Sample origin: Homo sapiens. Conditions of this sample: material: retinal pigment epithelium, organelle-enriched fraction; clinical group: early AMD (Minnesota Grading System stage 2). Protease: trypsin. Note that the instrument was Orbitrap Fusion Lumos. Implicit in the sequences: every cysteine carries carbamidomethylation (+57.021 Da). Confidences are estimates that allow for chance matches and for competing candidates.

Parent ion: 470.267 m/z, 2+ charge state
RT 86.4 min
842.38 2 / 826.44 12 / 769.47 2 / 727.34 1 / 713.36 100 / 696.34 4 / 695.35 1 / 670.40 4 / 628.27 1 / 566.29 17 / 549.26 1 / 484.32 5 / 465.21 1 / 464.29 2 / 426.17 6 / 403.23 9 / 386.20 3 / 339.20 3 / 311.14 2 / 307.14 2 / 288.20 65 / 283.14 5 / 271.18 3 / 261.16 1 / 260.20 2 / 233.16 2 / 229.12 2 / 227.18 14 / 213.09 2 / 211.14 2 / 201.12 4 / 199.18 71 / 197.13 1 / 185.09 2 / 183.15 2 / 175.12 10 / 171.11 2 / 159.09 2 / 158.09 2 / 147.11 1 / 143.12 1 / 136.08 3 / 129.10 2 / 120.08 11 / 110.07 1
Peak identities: 120.08 is immonium F; 136.08 is immonium Y; 158.09 is y1-17; 175.12 is y1; 199.18 is a2; 201.12 is internal-DL-28; 227.18 is b2; 229.12 is internal-DL; 233.16 is internal-IF-28; 261.16 is internal-IF; 271.18 is y2-17; 283.14 is internal-FY-28; 288.20 is y2; 311.14 is internal-FY; 386.20 is y3-17; 403.23 is y3; 426.17 is internal-FYD; 549.26 is y4-17; 566.29 is y4; 695.35 is y5-18; 696.34 is y5-17; 713.36 is y5; 826.44 is y6
Plausible peptides:
  LIFYDLR (prob. 0.98)
Modified residues: none | Formula: C46H70N10O11 | Calculated mass: 938.5226 Da | Intensity explained: 89% | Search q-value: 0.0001 | Residues whose order the peaks leave open: none